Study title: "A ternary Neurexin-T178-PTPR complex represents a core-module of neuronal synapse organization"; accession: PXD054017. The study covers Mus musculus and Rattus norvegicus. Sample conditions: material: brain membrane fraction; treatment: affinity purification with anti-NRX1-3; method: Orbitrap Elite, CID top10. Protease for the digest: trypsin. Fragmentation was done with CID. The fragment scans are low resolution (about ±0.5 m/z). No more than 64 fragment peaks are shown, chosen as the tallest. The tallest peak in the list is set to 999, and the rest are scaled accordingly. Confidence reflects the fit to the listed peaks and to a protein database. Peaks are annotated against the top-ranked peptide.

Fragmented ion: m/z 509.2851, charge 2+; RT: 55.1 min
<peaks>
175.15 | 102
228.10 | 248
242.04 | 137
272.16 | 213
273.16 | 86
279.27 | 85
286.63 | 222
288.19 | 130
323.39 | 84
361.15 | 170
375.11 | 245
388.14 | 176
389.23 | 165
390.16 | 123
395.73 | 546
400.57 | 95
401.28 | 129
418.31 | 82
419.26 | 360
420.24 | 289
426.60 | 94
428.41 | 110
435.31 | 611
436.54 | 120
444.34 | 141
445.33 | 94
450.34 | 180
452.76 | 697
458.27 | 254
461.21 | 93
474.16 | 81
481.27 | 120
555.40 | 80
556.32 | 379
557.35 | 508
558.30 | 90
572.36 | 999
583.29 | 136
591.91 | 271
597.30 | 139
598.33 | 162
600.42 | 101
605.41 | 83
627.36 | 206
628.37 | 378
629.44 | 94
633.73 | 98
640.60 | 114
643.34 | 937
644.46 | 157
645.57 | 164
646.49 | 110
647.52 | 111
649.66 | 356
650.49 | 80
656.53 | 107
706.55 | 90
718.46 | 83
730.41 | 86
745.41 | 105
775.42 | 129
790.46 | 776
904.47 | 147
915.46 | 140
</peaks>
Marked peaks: 175.15: y1 | 288.19: y2 | 435.31: y3 | 572.36: y4 | 286.63: y4^2 | 643.34: y5 | 790.46: y6 | 395.73: y6^2 | 904.47: y7 | 452.76: y7^2 | 228.10: b2 | 375.11: b3 | 583.29: b5 | 730.41: b6 | 644.46: y5 isotope
Likeliest peptide: INFAHFLR (very strong)
Mods: none
Elemental formula: C49H72N14O10
Calculated mass: 1016.5556 Da
Cleavages seen: 7 of 7
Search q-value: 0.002
Measured neutral mass: 1016.556 Da